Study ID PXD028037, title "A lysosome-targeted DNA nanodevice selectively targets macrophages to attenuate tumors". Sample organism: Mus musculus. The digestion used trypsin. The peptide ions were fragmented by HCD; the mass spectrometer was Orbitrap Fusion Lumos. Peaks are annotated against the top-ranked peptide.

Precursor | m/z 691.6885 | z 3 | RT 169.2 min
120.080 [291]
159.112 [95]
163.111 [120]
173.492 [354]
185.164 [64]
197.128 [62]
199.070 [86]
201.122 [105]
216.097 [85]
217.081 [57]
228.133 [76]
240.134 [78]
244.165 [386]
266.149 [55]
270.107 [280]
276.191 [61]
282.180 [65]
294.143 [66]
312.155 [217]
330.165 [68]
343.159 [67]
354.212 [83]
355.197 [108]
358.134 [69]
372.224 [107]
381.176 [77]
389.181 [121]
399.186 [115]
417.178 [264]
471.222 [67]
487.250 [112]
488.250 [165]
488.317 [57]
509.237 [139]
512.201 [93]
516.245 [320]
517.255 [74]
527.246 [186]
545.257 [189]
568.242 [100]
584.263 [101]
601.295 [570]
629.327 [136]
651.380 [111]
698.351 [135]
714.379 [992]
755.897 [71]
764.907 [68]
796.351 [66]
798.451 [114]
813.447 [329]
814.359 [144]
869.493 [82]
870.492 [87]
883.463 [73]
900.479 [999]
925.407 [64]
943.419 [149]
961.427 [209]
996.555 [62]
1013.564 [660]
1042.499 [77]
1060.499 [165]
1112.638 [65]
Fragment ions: 120.080 [F immonium], 199.070 [b(2)-H2O+], 201.122 [int. SL], 216.097 [int. SQ], 217.081 [b(2)+], 228.133 [int. LN], 244.165 [y(2)+], 270.107 [int. PGD], 312.155 [b(3)-H2O+], 330.165 [b(3)+], 343.159 [int. LND], 354.212 [y(3)-H2O+], 355.197 [y(3)-NH3+], 358.134 [int. NDQ], 372.224 [y(3)+], 399.186 [b(4)-H2O+], 417.178 [int. PGDF], 471.222 [int. LNDQ], 487.250 [y(4)+], 516.245 [int. PGDFV], 527.246 [b(5)-H2O+], 545.257 [b(5)+], 584.263 [y(5)-NH3+], 601.295 [y(5)+], 629.327 [int. PGDFVL], 714.379 [y(6)+], 755.897 [y(14)-H2O++], 764.907 [y(14)++], 796.351 [b(8)-H2O+], 813.447 [y(7)+], 814.359 [b(8)+], 900.479 [y(8)+], 943.419 [b(9)-H2O+], 961.427 [b(9)+], 1013.564 [y(9)+], 1060.499 [b(10)+], 1112.638 [y(10)+]
Putative IDs:
1. ESLSQPGDFVLSVLNDQPK (prob. 99%)
Modifications: none
Chemical formula: C91H145N23O32
Explained intensity: 75%
Bond coverage: 13 of 18
From protein: Tyrosine-protein phosphatase non-receptor type 6 (Ptpn6, P29351)
Neutral mass: 2072.044 Da